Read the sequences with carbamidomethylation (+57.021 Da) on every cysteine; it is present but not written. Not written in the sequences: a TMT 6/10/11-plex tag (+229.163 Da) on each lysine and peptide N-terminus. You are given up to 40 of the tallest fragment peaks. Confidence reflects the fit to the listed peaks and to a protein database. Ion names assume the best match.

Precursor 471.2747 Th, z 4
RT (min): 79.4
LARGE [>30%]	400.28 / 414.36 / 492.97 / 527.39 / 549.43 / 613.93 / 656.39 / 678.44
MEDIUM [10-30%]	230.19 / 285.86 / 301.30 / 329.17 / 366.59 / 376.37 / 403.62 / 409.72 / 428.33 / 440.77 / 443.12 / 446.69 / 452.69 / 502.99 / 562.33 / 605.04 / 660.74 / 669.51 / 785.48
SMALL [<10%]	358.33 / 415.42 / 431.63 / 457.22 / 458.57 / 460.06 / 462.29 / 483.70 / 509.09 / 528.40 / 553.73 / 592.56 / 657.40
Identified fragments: 376.37 y1 +K | 562.33 y3 +GE | 428.33 y5++ +RH | 492.97 y6++ +E | 549.43 y7++ +I | 366.59 y7+++ | 613.93 y8++ +E | 409.72 y8+++ | 678.44 y9++ +E | 452.69 y9+++ | 301.30 b1 +A | 414.36 b2 +L | 527.39 b3 +L | 656.39 b4 +E | 785.48 b5 +E | 592.56 b8++ +IER | 660.74 b9++ +H | 502.99 b11+++ +GE | 358.33 y1-H2O | 483.70 y6-H2O++ | 605.04 y8-H2O++ | 669.51 y9-H2O++ | 440.77 b6-H2O++ | 415.42 b2 isotope | 528.40 b3 isotope | 657.40 b4 isotope
Rank 1: ALLEEIERHGEK
Estimated probability: 99%
Modified residues: only the fixed ones
Formula: C77[13C]8H142N20[15N]2O25
Intensity explained: 72%
From protein: Plectin (Plec, Q9QXS1)
Protein positions: 1398-1409
Neutral mass: 1881.070 Da

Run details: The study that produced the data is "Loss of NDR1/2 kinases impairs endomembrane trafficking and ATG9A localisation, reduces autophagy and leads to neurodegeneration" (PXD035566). Sample: Mus musculus. Experimental condition: strain: C57BL/6J background; material: hippocampus; time: postnatal day 20; extract: total proteome (phospho-enrichment flow-through), high-pH reversed-phase fraction; tmt mix: 5 control and 5 Ndr1/2 double knockout hippocampi; fraction: high-pH fraction 4. The digest was prepared with trypsin. Acquisition: CID on Orbitrap Eclipse. Fragments were measured at unit resolution, so match them within 0.5 m/z.